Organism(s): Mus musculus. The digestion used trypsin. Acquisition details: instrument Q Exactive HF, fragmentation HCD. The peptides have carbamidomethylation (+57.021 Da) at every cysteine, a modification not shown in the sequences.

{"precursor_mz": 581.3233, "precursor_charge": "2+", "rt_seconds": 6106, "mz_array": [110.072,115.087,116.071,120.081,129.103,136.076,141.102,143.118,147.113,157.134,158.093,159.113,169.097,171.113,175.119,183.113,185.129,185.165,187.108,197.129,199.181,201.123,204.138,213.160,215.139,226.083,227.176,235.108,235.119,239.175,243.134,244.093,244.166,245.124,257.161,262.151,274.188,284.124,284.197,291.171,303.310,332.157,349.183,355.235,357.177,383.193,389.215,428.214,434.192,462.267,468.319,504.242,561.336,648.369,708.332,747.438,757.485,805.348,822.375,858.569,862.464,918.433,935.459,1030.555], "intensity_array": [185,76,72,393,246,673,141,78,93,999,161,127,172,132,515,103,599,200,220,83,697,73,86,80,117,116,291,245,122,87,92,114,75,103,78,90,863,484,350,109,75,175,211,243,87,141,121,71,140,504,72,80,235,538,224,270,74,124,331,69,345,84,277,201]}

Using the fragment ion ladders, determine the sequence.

The precursor has m/z 581.3233 and charge 2+, which gives a neutral mass of 1160.632 Da.

The y series is read from the C-terminus and starts from water plus a proton (19.018):
y1 175.119: +156.101 = R
y2 274.188: +99.069 = V
y3 389.215: +115.027 = D
y4 504.242: +115.027 = D
y6 708.332: +204.090 = tentatively F + G, order unknown
y7 822.375: +114.043 = N
y8 935.459: +113.084 = L/I
The last y ion falls 226.18 short of MH+, which corresponds to perhaps L/I + L/I

These singly charged ions give only part of the sequence: [226.18]LN[204.090]DDVR. Each L may be isoleucine.

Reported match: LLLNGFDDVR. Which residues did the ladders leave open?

Gap 226.18 -> LL (226.168)
Gap 204.090 -> GF (204.090)
Whole peptide: calculated 1160.619 Da, measured 1160.632.

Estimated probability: 90%
Marked peaks: imm(F) (120.081); y1-NH3 (158.093); y1 (175.119); a2 (199.181); b2 (227.176); y2-NH3 (257.161); y2 (274.188); y3 (389.215); y4 (504.242); y6 (708.332); y7-NH3 (805.348); y7 (822.375); y8-NH3 (918.433); y8 (935.459)